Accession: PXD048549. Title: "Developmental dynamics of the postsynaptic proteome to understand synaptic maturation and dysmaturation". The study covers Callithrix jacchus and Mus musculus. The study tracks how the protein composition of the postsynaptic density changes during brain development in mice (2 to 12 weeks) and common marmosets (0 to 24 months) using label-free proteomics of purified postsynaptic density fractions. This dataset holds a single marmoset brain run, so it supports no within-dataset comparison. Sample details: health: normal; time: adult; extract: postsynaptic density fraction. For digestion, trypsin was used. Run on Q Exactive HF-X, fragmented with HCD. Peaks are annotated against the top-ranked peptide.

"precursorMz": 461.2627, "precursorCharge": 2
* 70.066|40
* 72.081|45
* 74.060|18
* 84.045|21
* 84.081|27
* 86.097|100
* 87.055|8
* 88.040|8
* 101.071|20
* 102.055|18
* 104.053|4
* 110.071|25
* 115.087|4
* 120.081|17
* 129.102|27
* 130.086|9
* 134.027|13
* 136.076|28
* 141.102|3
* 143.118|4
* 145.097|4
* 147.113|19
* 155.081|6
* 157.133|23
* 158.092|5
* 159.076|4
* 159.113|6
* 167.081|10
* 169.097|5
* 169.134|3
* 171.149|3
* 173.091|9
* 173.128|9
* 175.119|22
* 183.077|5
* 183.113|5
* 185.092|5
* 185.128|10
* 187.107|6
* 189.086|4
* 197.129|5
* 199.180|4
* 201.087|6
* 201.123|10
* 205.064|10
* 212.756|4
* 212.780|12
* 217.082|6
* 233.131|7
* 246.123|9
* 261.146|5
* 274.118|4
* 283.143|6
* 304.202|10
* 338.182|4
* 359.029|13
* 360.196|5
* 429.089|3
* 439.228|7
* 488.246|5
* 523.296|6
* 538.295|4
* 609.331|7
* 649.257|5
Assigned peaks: y1 +R = 175.119, y2 +Y = 338.182, y3 +T = 439.228, y4 +V = 538.295, y5 +A = 609.331, b2 +AL = 185.128, y1-NH3 = 158.092, y6-H2O++ = 360.196, a2 = 157.133, immonium V = 72.081, immonium T = 74.060, immonium Q-NH3 = 84.045, immonium L/I = 86.097, immonium Q = 101.071, immonium Y = 136.076
First choice: ALQAVTYR
Confidence: 0.99
Alternatives: none in contention
Modified residues: none; Elemental formula: C41H68N12O12; Calculated monoisotopic mass: 920.5080 Da; Precursor error: +3.1 ppm; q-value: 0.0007; Neutral mass: 920.511 Da